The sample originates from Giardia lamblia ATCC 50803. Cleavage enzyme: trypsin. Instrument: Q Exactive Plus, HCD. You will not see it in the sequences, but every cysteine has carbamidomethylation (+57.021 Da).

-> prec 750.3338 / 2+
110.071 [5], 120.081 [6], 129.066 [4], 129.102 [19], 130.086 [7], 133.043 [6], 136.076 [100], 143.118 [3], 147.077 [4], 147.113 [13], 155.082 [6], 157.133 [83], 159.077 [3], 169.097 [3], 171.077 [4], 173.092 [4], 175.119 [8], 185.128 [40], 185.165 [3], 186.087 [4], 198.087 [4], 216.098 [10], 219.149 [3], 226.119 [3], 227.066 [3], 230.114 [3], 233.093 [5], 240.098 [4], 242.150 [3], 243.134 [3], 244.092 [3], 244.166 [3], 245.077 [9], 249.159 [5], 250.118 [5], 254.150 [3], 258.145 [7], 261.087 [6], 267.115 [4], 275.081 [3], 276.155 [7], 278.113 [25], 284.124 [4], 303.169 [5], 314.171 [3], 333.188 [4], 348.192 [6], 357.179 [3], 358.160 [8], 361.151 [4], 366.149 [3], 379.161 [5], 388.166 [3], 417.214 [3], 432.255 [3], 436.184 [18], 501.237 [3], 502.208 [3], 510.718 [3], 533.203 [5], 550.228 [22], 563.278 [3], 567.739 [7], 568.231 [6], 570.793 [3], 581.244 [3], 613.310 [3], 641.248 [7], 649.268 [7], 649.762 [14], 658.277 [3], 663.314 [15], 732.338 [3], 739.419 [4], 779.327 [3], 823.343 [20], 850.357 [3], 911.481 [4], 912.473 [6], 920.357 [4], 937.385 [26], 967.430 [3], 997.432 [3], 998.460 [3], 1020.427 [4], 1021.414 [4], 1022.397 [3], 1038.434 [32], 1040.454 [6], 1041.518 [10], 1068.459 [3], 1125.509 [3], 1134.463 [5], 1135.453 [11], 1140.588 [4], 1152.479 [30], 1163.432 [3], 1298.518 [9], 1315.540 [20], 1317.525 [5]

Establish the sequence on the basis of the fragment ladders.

Precursor m/z 750.3338, charge 2+, neutral mass 1498.653 Da.

Stepping through the y ions from the C-terminus, beginning from water plus a proton (19.018):
y1 147.113: +128.095 = K
y2 276.155: +129.042 = E
y3 436.184: +160.029 = C(+57.02)
y4 550.228: +114.044 = N
y5 663.314: +113.086 = L/I
y6 823.343: +160.029 = C(+57.02)
y7 937.385: +114.042 = N
y8 1038.434: +101.049 = T
y9 1152.479: +114.045 = N
y10 1315.540: +163.061 = Y
Taking the last y ion from MH+ leaves 184.12 = a gap that may be A + L/I (this step gives no order)

b-ion series, N-terminus onward, starting at 1.007 (a proton):
b2 185.128: +184.121 = a gap that may be A + L/I (this step gives no order)
b3 348.192: +163.064 = Y
b5 563.278: +215.086 = a gap that may be N + T, or Q + S (this step gives no order)

These singly charged ions give only part of the sequence: [184.121]YNTNCLNCEK. Any L could be I.

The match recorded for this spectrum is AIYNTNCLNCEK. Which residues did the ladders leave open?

184.121 Da is AI, whose residues add up to 184.121.
The whole peptide comes to 1498.654 Da, against 1498.653 measured.

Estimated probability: 99%
Annotation: 147.113 y1, 276.155 y2, 436.184 y3, 550.228 y4, 663.314 y5, 823.343 y6, 937.385 y7, 1038.434 y8, 1152.479 y9, 1315.540 y10, 658.277 y10^2+, 185.128 b2, 348.192 b3, 563.278 b5, 129.102 y1-H2O, 130.086 y1-NH3, 258.145 y2-H2O, 533.203 y4-NH3, 920.357 y7-NH3, 1020.427 y8-H2O, 1021.414 y8-NH3, 510.718 y8-H2O^2+, 1134.463 y9-H2O, 1135.453 y9-NH3, 567.739 y9-H2O^2+, 568.231 y9-NH3^2+, 1298.518 y10-NH3, 649.268 y10-H2O^2+, 649.762 y10-NH3^2+, 157.133 a2, 198.087 int NT-H2O, 216.098 int NT, 250.118 int YN-CO, 275.081 int NC, 278.113 int YN, 361.151 int YNT-H2O, 379.161 int YNT, 388.166 int NCL, 502.208 int NCLN, 133.043 imm C(cam), 136.076 imm Y